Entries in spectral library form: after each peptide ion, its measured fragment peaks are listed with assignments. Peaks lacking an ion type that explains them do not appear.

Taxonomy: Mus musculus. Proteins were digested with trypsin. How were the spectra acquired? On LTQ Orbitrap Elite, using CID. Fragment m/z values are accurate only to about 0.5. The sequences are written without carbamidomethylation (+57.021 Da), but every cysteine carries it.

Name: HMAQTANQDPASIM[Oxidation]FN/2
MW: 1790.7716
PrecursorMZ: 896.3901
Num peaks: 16
427.19 34 y3
540.37 17 y4
610.27 13 y5-17
623.37 14 b6-17
627.26 25 y5
640.39 25 b6
754.53 14 b7
778.43 17 y7-17
795.55 66 y7
865.37 21 b8-17
910.51 17 y8
997.49 100 b9
1152.55 34 y10
1153.52 13 y10 13C
1165.64 46 b11
1365.69 27 b13
How sure: confident, 99%